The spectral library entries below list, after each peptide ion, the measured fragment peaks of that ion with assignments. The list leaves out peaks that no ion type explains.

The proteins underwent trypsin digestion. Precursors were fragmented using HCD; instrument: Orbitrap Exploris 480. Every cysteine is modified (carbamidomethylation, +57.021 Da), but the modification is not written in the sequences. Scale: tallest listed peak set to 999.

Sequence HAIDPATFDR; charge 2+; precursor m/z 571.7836
m/z 110.0711 intensidad 911 [imm H],
m/z 120.0809 intensidad 123 [imm F],
m/z 175.1186 intensidad 618 [y1],
m/z 181.1084 intensidad 309 [a2],
m/z 209.1029 intensidad 845 [b2],
m/z 290.1460 intensidad 80 [y2],
m/z 304.1788 intensidad 134 [b3-H2O],
m/z 322.1878 intensidad 156 [b3],
m/z 437.2183 intensidad 270 [b4],
m/z 562.7761 intensidad 78 [parent-H2O^2+],
m/z 706.3503 intensidad 999 [b7],
m/z 821.3772 intensidad 233 [y7],
m/z 934.4611 intensidad 534 [y8],
m/z 1005.5002 intensidad 433 [y9]
Match confidence: 0.99

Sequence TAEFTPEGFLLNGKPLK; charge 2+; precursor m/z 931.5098
m/z 120.0815 intensidad 42 [imm F],
m/z 129.1023 intensidad 59 [y1-H2O],
m/z 145.0970 intensidad 92 [a2],
m/z 147.1126 intensidad 118 [y1],
m/z 173.0916 intensidad 203 [b2],
m/z 199.1799 intensidad 195 [internal-LL-CO],
m/z 227.1749 intensidad 433 [internal-LL],
m/z 249.1237 intensidad 90 [internal-FT],
m/z 277.1169 intensidad 50 [internal-EF],
m/z 284.1240 intensidad 43 [b3-H2O],
m/z 302.1342 intensidad 304 [b3],
m/z 357.2482 intensidad 169 [y3],
m/z 385.1719 intensidad 44 [internal-TPEG],
m/z 421.2111 intensidad 64 [a4],
m/z 431.1923 intensidad 64 [b4-H2O],
m/z 449.2026 intensidad 77 [b4],
m/z 522.2561 intensidad 56 [a5],
m/z 532.2419 intensidad 121 [b5-H2O],
m/z 550.2478 intensidad 141 [b5],
m/z 656.4065 intensidad 64 [y6],
m/z 656.8817 intensidad 175 [y12^2+],
m/z 707.4113 intensidad 69 [y13^2+],
m/z 882.5768 intensidad 66 [y8],
m/z 923.0069 intensidad 77 [parent-NH3^2+],
m/z 1029.6401 intensidad 43 [y9],
m/z 1086.6742 intensidad 102 [y10],
m/z 1295.7500 intensidad 69 [y12-NH3],
m/z 1312.7625 intensidad 999 [y12],
m/z 1413.8116 intensidad 183 [y13],
m/z 1560.8911 intensidad 52 [y14]
Match confidence: 0.99